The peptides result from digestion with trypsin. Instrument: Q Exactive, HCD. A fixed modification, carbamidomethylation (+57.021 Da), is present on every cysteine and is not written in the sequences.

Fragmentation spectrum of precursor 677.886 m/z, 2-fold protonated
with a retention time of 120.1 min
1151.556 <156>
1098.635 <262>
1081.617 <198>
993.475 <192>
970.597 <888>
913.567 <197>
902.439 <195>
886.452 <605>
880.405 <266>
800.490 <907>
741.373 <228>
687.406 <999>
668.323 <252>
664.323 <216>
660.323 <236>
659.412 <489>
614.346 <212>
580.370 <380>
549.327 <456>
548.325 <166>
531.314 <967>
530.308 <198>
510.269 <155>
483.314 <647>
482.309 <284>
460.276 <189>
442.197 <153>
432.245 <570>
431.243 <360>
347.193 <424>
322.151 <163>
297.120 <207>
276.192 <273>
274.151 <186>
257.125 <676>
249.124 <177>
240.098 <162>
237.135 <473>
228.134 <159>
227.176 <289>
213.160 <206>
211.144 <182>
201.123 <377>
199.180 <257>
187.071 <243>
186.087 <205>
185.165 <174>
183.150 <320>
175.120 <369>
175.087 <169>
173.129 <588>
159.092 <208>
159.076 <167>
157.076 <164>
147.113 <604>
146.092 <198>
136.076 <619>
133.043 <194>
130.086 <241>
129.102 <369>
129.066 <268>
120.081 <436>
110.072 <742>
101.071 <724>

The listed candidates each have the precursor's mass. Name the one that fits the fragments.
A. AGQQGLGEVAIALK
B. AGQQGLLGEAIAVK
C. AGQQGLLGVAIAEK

Best fit: C
Ion matches (b and y): 8 for A, 9 for B and 12 for C.

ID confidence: 0.99
Marked peaks: 687.406 y7, 531.314 y5, 800.490 y8, 970.597 y10, 101.071 a2, 257.125 b3, 147.113 y1, 347.193 y3, 129.102 y1-18, 129.066 b2, 1098.635 y11, 130.086 y1-17, 1081.617 y11-17, 913.567 y9, 460.276 y4, 240.098 b3-17, 228.134 GVA internal, 442.197 b5